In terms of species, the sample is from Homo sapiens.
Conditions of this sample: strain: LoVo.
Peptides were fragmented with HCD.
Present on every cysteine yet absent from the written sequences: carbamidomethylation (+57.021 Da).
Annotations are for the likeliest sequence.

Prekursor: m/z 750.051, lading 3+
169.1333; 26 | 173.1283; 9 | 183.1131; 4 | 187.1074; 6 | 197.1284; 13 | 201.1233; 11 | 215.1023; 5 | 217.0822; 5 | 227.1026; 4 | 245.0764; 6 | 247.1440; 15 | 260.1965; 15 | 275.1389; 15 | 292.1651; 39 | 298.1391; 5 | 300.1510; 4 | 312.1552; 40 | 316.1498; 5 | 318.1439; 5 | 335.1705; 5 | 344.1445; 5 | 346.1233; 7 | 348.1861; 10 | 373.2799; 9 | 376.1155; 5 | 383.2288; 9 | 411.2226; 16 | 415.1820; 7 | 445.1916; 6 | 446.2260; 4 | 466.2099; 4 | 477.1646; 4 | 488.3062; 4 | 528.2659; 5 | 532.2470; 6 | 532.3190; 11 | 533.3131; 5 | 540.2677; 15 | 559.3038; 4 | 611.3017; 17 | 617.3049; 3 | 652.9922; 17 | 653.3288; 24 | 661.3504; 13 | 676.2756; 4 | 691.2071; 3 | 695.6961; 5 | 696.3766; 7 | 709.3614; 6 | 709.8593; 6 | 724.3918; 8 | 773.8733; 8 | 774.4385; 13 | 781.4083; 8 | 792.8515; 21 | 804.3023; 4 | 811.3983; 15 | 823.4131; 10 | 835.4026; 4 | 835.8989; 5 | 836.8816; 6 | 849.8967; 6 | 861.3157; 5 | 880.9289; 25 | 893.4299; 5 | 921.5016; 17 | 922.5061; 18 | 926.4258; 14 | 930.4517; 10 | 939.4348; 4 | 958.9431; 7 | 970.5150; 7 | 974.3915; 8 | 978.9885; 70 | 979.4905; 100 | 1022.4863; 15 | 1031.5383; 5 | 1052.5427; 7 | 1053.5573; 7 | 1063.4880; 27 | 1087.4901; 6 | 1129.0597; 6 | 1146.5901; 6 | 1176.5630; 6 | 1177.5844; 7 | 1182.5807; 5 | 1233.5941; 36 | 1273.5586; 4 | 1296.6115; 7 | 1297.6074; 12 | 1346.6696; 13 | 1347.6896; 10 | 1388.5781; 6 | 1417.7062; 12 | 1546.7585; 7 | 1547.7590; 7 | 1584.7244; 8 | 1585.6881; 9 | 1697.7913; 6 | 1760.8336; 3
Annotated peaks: 979.4905: y17^2 iso1; 978.9885: y17^2; 312.1552: int. PVD; 292.1651: b2; 1233.5941: y10; 1063.4880: y8; 880.9289: b15^2; 653.3288: y17^3 iso1; 611.3017: int. PVDVEA; 652.9922: y17^3; 411.2226: int. PVDV; 275.1389: b2-NH3; 811.3983: y6; 260.1965: y2; 540.2677: int. PVDVE; 926.4258: y7; 1346.6696: y11; 1417.7062: y12; 930.4517: y16^2; 823.4131: y14^2; 373.2799: y3; 773.8733: y13^2; 1547.7590: y13 iso1; 415.1820: int. DVEA; 1546.7585: y13; 532.2470: y8^2; 1176.5630: y9; 709.8593: y12^2 iso1; 709.3614: y12^2; 344.1445: int. DVE; 695.6961: y18^3; 528.2659: b10-NH3^2; 488.3062: y4; 1760.8336: b15; 617.3049: y10^2
Top candidate: YKPVDVEALGLHDYCDIIK, 0.99
Matched intensity: 55%
Protein match: Bromodomain-containing protein 4 (BRD4, O60885)
Residues: 377-395
Taxon: Homo sapiens
Observed mass: 2247.131 Da